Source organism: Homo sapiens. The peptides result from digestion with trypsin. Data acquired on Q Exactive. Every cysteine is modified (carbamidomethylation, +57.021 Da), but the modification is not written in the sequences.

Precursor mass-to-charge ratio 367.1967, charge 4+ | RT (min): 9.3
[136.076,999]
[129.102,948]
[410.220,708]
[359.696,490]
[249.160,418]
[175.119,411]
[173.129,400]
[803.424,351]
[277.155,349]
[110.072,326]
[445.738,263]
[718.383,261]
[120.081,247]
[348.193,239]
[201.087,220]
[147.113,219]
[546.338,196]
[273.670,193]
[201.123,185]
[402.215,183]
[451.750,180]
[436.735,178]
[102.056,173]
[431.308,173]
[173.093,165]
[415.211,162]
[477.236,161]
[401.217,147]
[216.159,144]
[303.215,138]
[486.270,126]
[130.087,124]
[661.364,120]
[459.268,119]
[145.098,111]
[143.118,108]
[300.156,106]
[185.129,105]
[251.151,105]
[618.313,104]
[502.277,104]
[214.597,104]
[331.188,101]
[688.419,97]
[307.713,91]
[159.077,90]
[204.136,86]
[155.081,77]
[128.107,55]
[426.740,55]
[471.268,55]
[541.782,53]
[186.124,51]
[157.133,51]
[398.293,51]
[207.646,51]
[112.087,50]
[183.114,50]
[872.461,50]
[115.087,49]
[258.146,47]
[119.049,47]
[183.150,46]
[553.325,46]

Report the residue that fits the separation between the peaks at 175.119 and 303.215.
The spacing comes out at 128.096. That corresponds to lysine (K), residue mass 128.095.

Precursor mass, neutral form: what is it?
Taking the proton mass 1.00728 off the m/z and then multiplying by 4 gives 1464.758 Da.

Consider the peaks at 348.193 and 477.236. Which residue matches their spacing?
The interval measures 129.043 and matches glutamate (E), residue mass 129.043.

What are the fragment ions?
y1 +R at 175.119, y2 +K at 303.215, y3 +K at 431.308, y3^2 at 216.159, y4 +D at 546.338, y4^2 at 273.670, y5 +D at 661.364, y5^2 at 331.188, y6 +G at 718.383, y6^2 at 359.696, y7^2 +T at 410.220, y8^2 +A at 445.738, b2 +YL at 277.155, b3 +A at 348.193, b4 +E at 477.236, y3-NH3^2 at 207.646, y7-H2O^2 at 401.217, y8-H2O at 872.461, y8-H2O^2 at 436.735, y9-H2O^2 at 486.270, a2 at 249.160, internal AT-CO at 145.098, internal AT-H2O at 155.081, internal LA-CO at 157.133, internal TG at 159.077, internal AT at 173.093, internal LA at 185.129, internal AE at 201.087, internal AEV at 300.156, Imm-E at 102.056, Imm-R-NH3 at 112.087, Imm-Y at 136.076

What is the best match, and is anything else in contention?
{"YLAEVATGDDKKR": "99%"}

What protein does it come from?
14-3-3 protein sigma (SFN, P31947), residues 130 to 142.

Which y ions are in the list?
y1, y2, y3, y4, y5, y6, y7 and y8.